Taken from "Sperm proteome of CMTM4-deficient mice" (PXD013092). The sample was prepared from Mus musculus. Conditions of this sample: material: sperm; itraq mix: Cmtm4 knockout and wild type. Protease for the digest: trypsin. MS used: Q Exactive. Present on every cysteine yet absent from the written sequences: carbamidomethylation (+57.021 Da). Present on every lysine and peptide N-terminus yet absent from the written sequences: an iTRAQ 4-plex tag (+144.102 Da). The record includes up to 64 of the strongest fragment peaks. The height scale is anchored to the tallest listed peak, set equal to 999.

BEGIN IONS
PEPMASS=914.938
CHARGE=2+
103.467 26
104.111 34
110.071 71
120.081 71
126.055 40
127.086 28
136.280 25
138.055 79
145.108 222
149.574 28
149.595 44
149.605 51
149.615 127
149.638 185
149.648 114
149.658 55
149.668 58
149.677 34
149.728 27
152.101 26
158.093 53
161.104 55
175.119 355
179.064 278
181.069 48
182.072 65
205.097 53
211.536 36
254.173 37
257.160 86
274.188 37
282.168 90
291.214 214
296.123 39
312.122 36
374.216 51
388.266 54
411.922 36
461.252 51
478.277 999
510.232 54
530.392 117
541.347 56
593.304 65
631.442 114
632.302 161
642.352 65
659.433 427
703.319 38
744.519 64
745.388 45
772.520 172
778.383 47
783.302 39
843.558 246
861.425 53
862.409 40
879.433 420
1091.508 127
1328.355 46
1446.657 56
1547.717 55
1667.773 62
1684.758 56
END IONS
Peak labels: 175.119 (y1 +R), 274.188 (y2 +V), 478.277 (y4 +GF), 593.304 (y5 +D), 778.383 (y7 +AN), 879.433 (y8 +T), 1091.508 (y10 +PD), 1446.657 (y14), 1547.717 (y15 +T), 282.168 (b1 +H), 158.093 (y1-NH3), 257.160 (y2-NH3), 461.252 (y4-NH3), 861.425 (y8-H2O), 862.409 (y8-NH3), 254.173 (a1), 205.097 (internal GF), 110.071 (imm(H)), 120.081 (imm(F)), 145.108 (tag ion)
Peptide: HTGPNSPDTANDGFVR 99%
Formula: C74[13C]3H117N24[15N]O27 | Intensity explained: 45% | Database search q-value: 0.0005 | Residues whose order the peaks leave open: G3-S6, P7-D8, A10-N11, G13-F14